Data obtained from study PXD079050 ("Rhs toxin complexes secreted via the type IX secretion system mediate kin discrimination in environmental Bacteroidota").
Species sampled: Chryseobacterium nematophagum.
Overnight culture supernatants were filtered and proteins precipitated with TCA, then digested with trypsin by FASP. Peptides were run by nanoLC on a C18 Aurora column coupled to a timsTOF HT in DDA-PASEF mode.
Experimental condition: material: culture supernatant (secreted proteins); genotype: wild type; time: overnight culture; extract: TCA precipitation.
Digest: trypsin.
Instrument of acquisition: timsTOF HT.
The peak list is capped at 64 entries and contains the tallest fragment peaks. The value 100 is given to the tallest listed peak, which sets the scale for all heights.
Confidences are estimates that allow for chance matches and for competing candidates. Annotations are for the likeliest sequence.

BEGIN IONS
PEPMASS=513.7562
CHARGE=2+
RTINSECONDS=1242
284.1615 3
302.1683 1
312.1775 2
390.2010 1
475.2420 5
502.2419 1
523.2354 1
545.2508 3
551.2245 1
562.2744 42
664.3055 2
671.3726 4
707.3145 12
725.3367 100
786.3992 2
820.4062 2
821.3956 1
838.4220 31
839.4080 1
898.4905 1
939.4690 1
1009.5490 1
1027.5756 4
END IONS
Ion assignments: 312.1775: y2 +HR | 475.2420: y3 +Y | 562.2744: y4 +S | 725.3367: y5 +Y | 838.4220: y6 +I | 939.4690: y7 +T | 302.1683: b3 +STI | 545.2508: y4-NH3 | 820.4062: y6-H2O | 821.3956: y6-NH3 | 284.1615: b3-H2O | 551.2245: internal-YSYH
Sequence: STIYSYHR - 0.99
PTMs: none
Elemental formula: C46H67N13O14
Error: +4.7 ppm
Matched intensity: 86%
Bond coverage: 6 of 7
Neutral mass: 1025.498 Da
Stretches of unproven order: H7-R8